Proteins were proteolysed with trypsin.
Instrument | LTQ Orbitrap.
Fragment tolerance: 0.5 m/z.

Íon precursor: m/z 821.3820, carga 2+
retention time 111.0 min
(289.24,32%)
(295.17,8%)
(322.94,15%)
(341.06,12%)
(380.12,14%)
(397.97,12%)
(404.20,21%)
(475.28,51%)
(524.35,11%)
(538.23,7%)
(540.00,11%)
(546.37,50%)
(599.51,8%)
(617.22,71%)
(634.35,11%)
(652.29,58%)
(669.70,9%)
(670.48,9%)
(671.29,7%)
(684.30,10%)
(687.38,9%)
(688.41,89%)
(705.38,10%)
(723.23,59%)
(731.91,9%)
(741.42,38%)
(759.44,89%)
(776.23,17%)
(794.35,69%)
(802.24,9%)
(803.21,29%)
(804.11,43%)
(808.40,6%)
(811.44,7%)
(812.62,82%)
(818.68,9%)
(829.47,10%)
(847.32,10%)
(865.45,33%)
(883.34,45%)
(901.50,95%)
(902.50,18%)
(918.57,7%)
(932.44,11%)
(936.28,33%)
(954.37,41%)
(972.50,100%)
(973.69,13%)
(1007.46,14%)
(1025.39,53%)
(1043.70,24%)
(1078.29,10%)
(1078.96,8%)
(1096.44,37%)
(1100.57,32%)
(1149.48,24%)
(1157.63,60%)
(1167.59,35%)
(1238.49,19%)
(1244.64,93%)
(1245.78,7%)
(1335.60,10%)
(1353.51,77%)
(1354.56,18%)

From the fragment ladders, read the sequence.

The 2+ precursor ion, m/z 821.3820, has neutral mass 1640.749 Da.

y ladder, starting at 19.018 for water plus a proton, read from the C-terminus:
y 289.24: +270.22 = a gap consistent with N + R
y 404.20: +114.96 = D
y 475.28: +71.08 = A
y 546.37: +71.09 = A
y 617.22: +70.85 = A
y 688.41: +71.19 = A
y 759.44: +71.03 = A
y 901.50: +142.06 = a gap consistent with A + A
y 972.50: +71.00 = A
y 1043.70: +71.20 = A
y 1100.57: +56.87 = G
y 1157.63: +57.06 = G
y 1244.64: +87.01 = S
The gap from the last y ion to the whole peptide (MH+) is 397.12, which corresponds to a gap of unknown composition

The b series is read from the N-terminus and starts from a proton (1.007):
b 741.42: +740.41 = a gap of unknown composition
b 883.34: +141.92 = a gap consistent with A + A
b 954.37: +71.03 = A
b 1025.39: +71.02 = A
b 1096.44: +71.05 = A
b 1167.59: +71.15 = A
b 1238.49: +70.90 = A
b 1353.51: +115.02 = D
From the last b ion to the whole peptide (MH+ - H2O): 270.24 = a gap consistent with N + R

These steps get as far as <397.12>SGGAA<141.92>AAAAAD<270.22>, leaving the gaps open.

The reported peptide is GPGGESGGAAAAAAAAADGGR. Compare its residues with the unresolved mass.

The gap of 397.12 is GPGGE, calculated 397.160.
The gap of 141.92 is AA, calculated 142.074.
The gap of 270.22 is GGR, calculated 270.144.
The peptide's calculated mass is 1640.750 Da.

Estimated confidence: secure
Peaks accounted for:
- 972.50: y12
- 901.50: y11
- 1244.64: y16
- 759.44: y9
- 688.41: y8
- 812.62: parent-H2O(2+)
- 1353.51: b18
- 617.22: y7
- 794.35: b11-H2O
- 1157.63: y15
- 652.29: b9-H2O
- 1025.39: b14
- 475.28: y5
- 546.37: y6
- 883.34: b12
- 954.37: b13
- 741.42: b10
- 1096.44: b15
- 1167.59: b16
- 865.45: b12-H2O
- 289.24: y3
- 1100.57: y14
- 1149.48: b16-H2O
- 1043.70: y13
- 404.20: y4
- 1238.49: b17
- 1354.56: b18 13C
- 902.50: y11 13C
- 380.12: b5-H2O
- 1007.46: b14-H2O
- 973.69: y12 13C
- 524.35: b7-H2O
- 1335.60: b18-H2O
- 687.38: y17(2+)
- 1245.78: y16 13C